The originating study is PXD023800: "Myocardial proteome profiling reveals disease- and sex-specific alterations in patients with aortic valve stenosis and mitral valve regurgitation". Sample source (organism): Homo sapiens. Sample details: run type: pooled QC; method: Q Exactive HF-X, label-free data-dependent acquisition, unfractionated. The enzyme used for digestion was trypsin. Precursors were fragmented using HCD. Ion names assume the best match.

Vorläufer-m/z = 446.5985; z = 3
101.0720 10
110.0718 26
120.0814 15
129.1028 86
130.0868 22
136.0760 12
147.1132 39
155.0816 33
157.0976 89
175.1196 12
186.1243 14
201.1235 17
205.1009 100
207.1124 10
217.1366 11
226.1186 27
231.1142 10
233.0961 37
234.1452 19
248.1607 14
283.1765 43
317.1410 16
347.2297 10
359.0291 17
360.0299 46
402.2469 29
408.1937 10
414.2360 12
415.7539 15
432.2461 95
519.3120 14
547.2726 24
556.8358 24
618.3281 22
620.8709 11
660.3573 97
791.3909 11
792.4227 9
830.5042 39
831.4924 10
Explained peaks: y_1-H2O = 129.10, internal PGK = 283.18, y_1 = 147.11, y_8 = 830.50, b_2 = 155.08, b_3 = 226.12, y_11(2+) = 556.84, y_1-NH3 = 130.09, y_4-NH3(2+) = 201.12, y_8(2+) = 415.75, y_2 = 248.16, y_5 = 519.31, y_13(2+) = 620.87, y_3 = 347.23
Best candidate: PGAPGKPTITAVTK, 0.99
Monoisotopic mass: 1336.7715 Da
Precursor error: +1.7 ppm
Cleavages seen: 8 of 13
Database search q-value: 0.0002
Protein: Titin (TTN, Q8WZ42)
Observed mass: 1336.774 Da
Order not fixed by the main ion series: P4-K6, P7-I9, T10-A11